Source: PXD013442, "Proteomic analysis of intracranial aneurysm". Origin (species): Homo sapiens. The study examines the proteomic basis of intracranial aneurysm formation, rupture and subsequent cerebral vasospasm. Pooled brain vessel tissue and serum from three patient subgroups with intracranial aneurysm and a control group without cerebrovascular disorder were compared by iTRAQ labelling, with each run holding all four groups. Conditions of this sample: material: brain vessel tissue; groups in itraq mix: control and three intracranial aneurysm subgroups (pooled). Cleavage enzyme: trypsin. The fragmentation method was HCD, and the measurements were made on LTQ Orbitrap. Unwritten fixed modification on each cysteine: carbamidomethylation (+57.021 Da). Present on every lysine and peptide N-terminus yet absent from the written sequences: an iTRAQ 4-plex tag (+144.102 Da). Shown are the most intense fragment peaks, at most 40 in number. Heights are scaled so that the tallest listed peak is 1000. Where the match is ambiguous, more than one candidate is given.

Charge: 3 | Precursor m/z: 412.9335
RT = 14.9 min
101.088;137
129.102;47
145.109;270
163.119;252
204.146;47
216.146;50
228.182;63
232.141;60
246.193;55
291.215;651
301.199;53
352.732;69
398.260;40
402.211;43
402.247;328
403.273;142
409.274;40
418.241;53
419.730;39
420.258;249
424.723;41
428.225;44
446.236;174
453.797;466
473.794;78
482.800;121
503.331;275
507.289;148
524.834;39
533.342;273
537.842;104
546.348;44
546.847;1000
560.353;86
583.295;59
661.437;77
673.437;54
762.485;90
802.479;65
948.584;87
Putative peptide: SVTKLEK
ID confidence: 0.99
Runners-up: -
Formula: C47[13C]9H101N12[15N]3O15
Calculated mass: 1235.7815 Da
Precursor mass error: -2.2 ppm
Matched intensity: 49%
Backbone bonds with an ion: 6 of 6
Protein's organism: Homo sapiens
Order not shown by the fragments: none
Peaks accounted for:
101.088;137 <unknown>
129.102;47 <unknown>
145.109;270 <intact tag>
163.119;252 <unknown>
204.146;47 <a1>
216.146;50 <unknown>
228.182;63 <unknown>
232.141;60 <b1>
246.193;55 <unknown>
291.215;651 <y1>
301.199;53 <unknown>
352.732;69 <b4^2>
398.260;40 <unknown>
402.211;43 <unknown>
402.247;328 <y2-H2O>
403.273;142 <y4^2>
409.274;40 <b5^2>
418.241;53 <unknown>
419.730;39 <unknown>
420.258;249 <y2>
424.723;41 <unknown>
428.225;44 <unknown>
446.236;174 <unknown>
453.797;466 <y5^2>
473.794;78 <b6^2>
482.800;121 <unknown>
503.331;275 <y6^2>
507.289;148 <unknown>
524.834;39 <unknown>
533.342;273 <y3>
537.842;104 <unknown>
546.348;44 <unknown>
546.847;1000 <unknown>
560.353;86 <unknown>
583.295;59 <unknown>
661.437;77 <unknown>
673.437;54 <unknown>
762.485;90 <unknown>
802.479;65 <unknown>
948.584;87 <unknown>